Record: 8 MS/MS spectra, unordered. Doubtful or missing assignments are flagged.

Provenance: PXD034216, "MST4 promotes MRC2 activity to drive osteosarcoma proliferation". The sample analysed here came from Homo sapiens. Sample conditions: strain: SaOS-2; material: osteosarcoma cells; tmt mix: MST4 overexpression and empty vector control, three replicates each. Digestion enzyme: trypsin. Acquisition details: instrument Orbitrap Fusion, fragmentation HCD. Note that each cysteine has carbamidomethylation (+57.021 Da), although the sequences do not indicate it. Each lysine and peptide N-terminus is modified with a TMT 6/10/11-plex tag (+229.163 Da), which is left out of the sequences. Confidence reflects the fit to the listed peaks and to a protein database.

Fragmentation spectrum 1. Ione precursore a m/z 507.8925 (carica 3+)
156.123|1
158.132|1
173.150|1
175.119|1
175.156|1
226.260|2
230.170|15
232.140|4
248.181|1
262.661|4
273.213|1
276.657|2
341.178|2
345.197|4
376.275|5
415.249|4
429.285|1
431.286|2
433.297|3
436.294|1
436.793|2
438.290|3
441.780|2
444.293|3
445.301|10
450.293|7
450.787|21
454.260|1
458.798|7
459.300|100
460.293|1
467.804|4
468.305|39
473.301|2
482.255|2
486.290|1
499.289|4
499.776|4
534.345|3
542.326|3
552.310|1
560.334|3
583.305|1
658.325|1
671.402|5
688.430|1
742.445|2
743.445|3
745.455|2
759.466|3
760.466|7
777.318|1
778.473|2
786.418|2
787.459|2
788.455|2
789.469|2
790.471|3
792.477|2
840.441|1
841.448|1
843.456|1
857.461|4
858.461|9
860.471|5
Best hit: GQHEMSEM[+15.9949]DGR
Confidence: 45%
Alternatives: GQHEM[+15.9949]SEMDGR (45%)
The doubt is over which residue is modified.
Peak labels (best match): y1 at 175.119; y2 at 232.140; b2 at 415.249; b3 at 552.310; b3(2+) at 276.657; b4(2+) at 341.178; y7-64 at 777.318; intact tag at 230.170

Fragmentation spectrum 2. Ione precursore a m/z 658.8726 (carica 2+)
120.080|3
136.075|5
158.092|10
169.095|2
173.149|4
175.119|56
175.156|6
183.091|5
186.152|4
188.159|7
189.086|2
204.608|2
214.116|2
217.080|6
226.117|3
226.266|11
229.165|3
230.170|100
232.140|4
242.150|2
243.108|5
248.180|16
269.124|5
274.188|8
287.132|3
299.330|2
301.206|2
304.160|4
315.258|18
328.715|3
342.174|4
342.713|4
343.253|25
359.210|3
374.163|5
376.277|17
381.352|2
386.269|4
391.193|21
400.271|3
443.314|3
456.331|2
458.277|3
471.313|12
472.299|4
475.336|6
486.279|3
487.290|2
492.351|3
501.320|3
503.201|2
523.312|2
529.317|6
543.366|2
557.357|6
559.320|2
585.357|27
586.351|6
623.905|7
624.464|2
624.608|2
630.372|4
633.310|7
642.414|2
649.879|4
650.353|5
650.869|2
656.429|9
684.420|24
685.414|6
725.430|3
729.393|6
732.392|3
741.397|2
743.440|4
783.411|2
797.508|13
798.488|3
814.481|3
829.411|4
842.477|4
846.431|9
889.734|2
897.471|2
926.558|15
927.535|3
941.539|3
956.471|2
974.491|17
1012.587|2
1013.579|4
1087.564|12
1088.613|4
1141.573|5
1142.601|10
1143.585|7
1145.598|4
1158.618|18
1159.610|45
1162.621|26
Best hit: LQNVLESER
Confidence: 99%
Peak labels: y1 at 175.119; y2 at 304.160; y3 at 391.193; y5 at 633.310; y6 at 732.392; y7 at 846.431; y8 at 974.491; b1 at 343.253; b2 at 471.313; b3 at 585.357; b4 at 684.420; b5 at 797.508; b6 at 926.558; b7 at 1013.579; y1-17 at 158.092; y2-17 at 287.132; y3-17 at 374.163; y4-17 at 503.201; y7-17 at 829.411; y8-18 at 956.471; a1 at 315.258; a2 at 443.314; a3 at 557.357; a4 at 656.429; parent-17(2+) at 650.353; int(QNV) at 342.174; intact tag at 230.170

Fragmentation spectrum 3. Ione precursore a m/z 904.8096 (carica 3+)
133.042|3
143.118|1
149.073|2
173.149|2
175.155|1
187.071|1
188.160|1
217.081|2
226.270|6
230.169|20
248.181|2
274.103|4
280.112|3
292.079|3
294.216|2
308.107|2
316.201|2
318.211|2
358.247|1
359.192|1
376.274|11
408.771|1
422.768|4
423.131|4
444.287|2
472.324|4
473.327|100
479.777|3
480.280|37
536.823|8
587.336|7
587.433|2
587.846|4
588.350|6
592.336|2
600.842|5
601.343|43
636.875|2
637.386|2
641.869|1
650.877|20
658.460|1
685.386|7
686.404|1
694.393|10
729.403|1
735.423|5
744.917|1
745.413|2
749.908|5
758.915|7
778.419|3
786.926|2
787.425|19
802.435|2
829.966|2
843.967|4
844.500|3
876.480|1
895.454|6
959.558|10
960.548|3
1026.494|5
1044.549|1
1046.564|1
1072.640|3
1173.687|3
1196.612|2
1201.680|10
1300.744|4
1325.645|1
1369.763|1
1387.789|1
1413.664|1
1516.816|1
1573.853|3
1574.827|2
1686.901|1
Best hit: KAGEDLEVSEGLMCFDPK
Confidence: 99%
Peak labels: y1 at 376.274; y2 at 473.327; y3 at 588.350; y4 at 735.423; y5 at 895.454; y6 at 1026.494; y8 at 1196.612; y9 at 1325.645; b1 at 587.433; b1(2+) at 294.216; b2 at 658.460; b3(2+) at 358.247; b4(2+) at 422.768; b5 at 959.558; b5(2+) at 480.280; b6 at 1072.640; b6(2+) at 536.823; b7 at 1201.680; b7(2+) at 601.343; b8 at 1300.744; b8(2+) at 650.877; b9 at 1387.789; b9(2+) at 694.393; b10 at 1516.816; b10(2+) at 758.915; b11 at 1573.853; b11(2+) at 787.425; b12(2+) at 843.967; b7-18(2+) at 592.336; b8-18(2+) at 641.869; b9-18 at 1369.763; b9-18(2+) at 685.386; b10-18(2+) at 749.908; b11-18(2+) at 778.419; a7 at 1173.687; int(GE) at 187.071; int(SE) at 217.081; int(SEG) at 274.103; int(CF-28) at 280.112; int(MC) at 292.079; int(CF) at 308.107; int(CFD) at 423.131; imm C(cam) at 133.042; intact tag at 230.169

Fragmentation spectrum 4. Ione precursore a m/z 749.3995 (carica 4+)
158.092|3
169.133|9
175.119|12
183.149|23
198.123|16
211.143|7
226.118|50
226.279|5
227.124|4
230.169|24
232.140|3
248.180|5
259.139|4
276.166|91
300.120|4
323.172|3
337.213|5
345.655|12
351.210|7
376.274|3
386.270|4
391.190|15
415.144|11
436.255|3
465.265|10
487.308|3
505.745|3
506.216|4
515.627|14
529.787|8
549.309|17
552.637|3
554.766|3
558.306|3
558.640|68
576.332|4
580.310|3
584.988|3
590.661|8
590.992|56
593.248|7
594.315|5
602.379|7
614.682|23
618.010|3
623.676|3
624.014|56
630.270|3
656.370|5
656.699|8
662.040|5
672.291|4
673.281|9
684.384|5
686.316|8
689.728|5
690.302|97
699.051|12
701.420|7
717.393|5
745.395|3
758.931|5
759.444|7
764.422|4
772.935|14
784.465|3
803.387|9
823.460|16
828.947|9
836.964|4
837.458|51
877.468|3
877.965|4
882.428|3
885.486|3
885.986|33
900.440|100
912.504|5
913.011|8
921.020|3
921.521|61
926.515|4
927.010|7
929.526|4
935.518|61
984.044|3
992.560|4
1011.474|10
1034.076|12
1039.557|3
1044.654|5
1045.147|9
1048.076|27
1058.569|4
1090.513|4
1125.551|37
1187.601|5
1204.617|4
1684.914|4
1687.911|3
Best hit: RVSEVEEEKEPVPQPLPSDDTR
Confidence: 99%
Peak labels: y1 at 175.119; y2 at 276.166; y3 at 391.190; y4 at 506.216; y5 at 593.248; y6 at 690.302; y6(2+) at 345.655; y7 at 803.387; y8 at 900.440; y10 at 1125.551; b1 at 386.270; b4 at 701.420; b4(2+) at 351.210; b6 at 929.526; b6(2+) at 465.265; b7 at 1058.569; b7(2+) at 529.787; b8 at 1187.601; b9(2+) at 772.935; b9(3+) at 515.627; b10(2+) at 837.458; b10(3+) at 558.640; b11(2+) at 885.986; b11(3+) at 590.992; b12(2+) at 935.518; b12(3+) at 624.014; b13(2+) at 984.044; b13(3+) at 656.370; b14(2+) at 1048.076; b14(3+) at 699.051; y1-17 at 158.092; y2-17 at 259.139; y6-18 at 672.291; y6-17 at 673.281; y8-18 at 882.428; y9-17 at 1011.474; y9-18(2+) at 505.745; y10-17(2+) at 554.766; b4-17 at 684.384; b6-17 at 912.504; b9-17(2+) at 764.422; b10-17(2+) at 828.947; b11-17(2+) at 877.468; b12-18(2+) at 926.515; b12-17(2+) at 927.010; b14-17(2+) at 1039.557; int(PL-28) at 183.149; int(PQ-28) at 198.123; int(PL) at 211.143; int(PQ) at 226.118; int(PSD) at 300.120; int(PQP) at 323.172; int(PSDD) at 415.144; int(PQPL) at 436.255; int(EK) at 487.308; int(EEEK) at 745.395; intact tag at 230.169; b13(3+) iso1 at 656.699; b11-17(2+) iso1 at 877.965

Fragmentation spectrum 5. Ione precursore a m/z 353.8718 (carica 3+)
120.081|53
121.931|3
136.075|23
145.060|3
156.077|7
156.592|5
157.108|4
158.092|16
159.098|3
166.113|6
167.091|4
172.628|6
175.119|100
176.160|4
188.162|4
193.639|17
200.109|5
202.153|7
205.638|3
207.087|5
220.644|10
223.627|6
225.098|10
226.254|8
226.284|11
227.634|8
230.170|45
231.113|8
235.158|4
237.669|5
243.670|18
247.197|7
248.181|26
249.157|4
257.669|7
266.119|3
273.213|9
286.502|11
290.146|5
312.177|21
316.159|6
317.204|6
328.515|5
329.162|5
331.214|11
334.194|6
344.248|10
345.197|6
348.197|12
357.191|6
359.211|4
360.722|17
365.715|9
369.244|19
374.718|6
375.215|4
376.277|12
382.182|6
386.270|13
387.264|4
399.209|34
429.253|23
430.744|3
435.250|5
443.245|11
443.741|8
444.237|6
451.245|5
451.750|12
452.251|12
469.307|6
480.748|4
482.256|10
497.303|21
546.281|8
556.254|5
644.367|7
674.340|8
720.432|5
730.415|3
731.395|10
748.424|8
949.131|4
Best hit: RAGYAHR
Confidence: 80%
Peak labels: y1 at 175.119; y2 at 312.177; y2(2+) at 156.592; y4 at 546.281; y6 at 674.340; b1 at 386.270; b1(2+) at 193.639; b3(2+) at 257.669; b5 at 748.424; b5(2+) at 374.718; b6(2+) at 443.245; y1-18 at 157.108; y1-17 at 158.092; y6-17(2+) at 329.162; b2-17(2+) at 220.644; b3-17 at 497.303; b3-17(2+) at 249.157; b5-18 at 730.415; b5-17 at 731.395; b5-18(2+) at 365.715; a5 at 720.432; parent-17(3+) at 348.197; imm Y at 136.075; intact tag at 230.170

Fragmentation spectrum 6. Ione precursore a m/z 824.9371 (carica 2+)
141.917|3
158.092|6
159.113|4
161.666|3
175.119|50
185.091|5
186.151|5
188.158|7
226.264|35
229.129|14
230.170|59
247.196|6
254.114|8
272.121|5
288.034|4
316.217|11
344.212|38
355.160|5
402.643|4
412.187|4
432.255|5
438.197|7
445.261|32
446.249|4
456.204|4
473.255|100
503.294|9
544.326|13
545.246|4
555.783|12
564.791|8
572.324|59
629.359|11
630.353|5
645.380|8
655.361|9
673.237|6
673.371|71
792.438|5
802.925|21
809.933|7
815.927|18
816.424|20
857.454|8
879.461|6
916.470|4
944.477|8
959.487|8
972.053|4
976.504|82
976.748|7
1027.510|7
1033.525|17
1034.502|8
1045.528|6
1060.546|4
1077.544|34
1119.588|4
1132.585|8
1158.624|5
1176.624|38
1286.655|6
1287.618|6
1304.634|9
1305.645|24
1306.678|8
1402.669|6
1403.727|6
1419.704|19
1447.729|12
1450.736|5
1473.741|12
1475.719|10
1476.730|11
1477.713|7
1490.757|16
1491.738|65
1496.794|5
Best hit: NEVTPSSTTASVAR
Confidence: 99%
Peak labels: y1 at 175.119; y4 at 432.255; y5 at 503.294; y9 at 879.461; y10 at 976.504; y11 at 1077.544; y12 at 1176.624; y13 at 1305.645; b1 at 344.212; b2 at 473.255; b3 at 572.324; b4 at 673.371; b6 at 857.454; b7 at 944.477; b8 at 1045.528; b11 at 1304.634; b12 at 1403.727; y1-17 at 158.092; y2-17 at 229.129; y10-17 at 959.487; y12-18 at 1158.624; b4-18 at 655.361; b8-18 at 1027.510; b11-18 at 1286.655; b11-17 at 1287.618; a1 at 316.217; a2 at 445.261; a3 at 544.326; a4 at 645.380; parent-18(2+) at 815.927; parent-17(2+) at 816.424; int(PS) at 185.091; int(PSS-18) at 254.114; int(PSS) at 272.121; intact tag at 230.170

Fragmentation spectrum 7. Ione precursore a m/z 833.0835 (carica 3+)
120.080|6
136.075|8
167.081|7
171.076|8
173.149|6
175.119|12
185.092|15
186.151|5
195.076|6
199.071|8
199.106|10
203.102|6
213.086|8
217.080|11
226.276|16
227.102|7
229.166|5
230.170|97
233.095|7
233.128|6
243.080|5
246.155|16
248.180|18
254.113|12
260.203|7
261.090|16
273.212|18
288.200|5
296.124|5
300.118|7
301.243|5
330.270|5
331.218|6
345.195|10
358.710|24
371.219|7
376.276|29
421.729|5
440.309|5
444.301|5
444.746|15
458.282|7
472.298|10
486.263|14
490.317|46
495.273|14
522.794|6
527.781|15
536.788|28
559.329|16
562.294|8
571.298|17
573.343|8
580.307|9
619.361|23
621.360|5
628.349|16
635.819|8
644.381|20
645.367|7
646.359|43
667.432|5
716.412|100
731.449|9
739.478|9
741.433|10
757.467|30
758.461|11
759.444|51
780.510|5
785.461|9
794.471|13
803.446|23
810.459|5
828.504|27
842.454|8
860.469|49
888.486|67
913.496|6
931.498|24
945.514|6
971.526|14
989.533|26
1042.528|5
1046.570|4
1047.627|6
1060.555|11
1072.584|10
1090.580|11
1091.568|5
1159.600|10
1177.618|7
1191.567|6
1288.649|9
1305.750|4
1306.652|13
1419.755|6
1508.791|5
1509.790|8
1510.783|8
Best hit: DLTSLETTSEMEAGSPENK
Confidence: 99%
Peak labels: y1 at 376.276; y2 at 490.317; y3 at 619.361; y4 at 716.412; y4(2+) at 358.710; y5 at 803.446; y6 at 860.469; y7 at 931.498; y8 at 1060.555; b1 at 345.195; b2 at 458.282; b3 at 559.329; b4 at 646.359; b5 at 759.444; b6 at 888.486; b7 at 989.533; b8 at 1090.580; b9 at 1177.618; b10 at 1306.652; y6-18 at 842.454; y6-18(2+) at 421.729; y7-18 at 913.496; y8-18 at 1042.528; b4-18 at 628.349; b5-18 at 741.433; b7-18 at 971.526; b8-18 at 1072.584; b9-18 at 1159.600; b10-18 at 1288.649; a5 at 731.449; int(SP-18) at 167.081; int(SP) at 185.092; int(SE-18) at 199.071; int(PE-28) at 199.106; int(TT) at 203.102; int(SE) at 217.080; int(PE) at 227.102; int(EM-28) at 233.095; int(EM-18) at 243.080; int(EM) at 261.090; intact tag at 230.170

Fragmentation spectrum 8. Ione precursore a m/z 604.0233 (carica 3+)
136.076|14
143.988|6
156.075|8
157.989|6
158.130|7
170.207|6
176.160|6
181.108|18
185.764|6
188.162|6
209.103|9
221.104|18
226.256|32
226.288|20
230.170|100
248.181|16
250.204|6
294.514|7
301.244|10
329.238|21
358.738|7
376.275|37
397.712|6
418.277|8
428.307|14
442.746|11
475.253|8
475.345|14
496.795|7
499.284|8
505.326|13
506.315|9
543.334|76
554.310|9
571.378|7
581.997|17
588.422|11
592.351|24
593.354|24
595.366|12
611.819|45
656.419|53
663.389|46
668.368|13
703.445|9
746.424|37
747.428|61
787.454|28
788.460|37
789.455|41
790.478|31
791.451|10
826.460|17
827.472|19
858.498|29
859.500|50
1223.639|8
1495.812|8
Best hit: KEFEDDLVK
Confidence: 90%
Peak labels: y1 at 376.275; y2 at 475.345; y3 at 588.422; y4 at 703.445; y8 at 1223.639; b2(2+) at 358.738; b4(2+) at 496.795; b5(2+) at 554.310; b6(2+) at 611.819; b7(2+) at 668.368; intact tag at 230.170